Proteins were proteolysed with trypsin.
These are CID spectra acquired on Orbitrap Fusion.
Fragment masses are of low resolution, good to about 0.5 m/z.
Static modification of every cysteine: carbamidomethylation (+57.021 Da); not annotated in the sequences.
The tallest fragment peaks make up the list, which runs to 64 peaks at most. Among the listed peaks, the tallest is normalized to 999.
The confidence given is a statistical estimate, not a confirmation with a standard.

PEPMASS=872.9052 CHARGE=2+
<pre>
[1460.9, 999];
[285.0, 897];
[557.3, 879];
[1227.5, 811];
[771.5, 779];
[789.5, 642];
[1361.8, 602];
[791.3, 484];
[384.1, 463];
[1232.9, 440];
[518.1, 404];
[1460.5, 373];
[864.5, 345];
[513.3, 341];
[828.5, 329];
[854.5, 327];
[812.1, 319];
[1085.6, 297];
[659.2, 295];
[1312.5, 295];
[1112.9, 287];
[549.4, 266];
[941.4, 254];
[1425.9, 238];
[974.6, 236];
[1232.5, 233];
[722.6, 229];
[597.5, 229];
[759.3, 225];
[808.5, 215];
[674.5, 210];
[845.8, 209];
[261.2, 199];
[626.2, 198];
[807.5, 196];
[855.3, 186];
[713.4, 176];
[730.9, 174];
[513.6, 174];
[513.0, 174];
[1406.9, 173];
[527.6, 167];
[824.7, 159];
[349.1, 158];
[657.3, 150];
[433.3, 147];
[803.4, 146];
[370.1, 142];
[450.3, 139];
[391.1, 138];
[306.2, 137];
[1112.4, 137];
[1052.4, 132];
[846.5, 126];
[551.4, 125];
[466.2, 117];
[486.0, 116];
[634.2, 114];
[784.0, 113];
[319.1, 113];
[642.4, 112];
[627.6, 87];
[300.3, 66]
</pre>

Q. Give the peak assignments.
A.
518.1,y5
789.5,y8
974.6,y10
1232.9,y12
1361.8,y13
1460.9,y14
730.9,y14^2
285.0,b2
384.1,b3
513.3,b4
642.4,b5
771.5,b6
828.5,b7
1227.5,b11
1085.6,y11-18

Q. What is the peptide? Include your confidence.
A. FHVEEEGKGVDANGEK (very high, 99%)

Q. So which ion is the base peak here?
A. The peak at m/z 1460.9 is y14: the last 14 residues (VEEEGKGVDANGEK), charge 1+.

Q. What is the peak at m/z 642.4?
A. m/z 642.4 is assigned as b5, that is, the first 5 residues (FHVEE), charge 1+.

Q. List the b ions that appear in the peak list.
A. b2, b3, b4, b5, b6, b7 and b11.

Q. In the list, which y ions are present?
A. y5, y8, y10, y12, y13 and y14.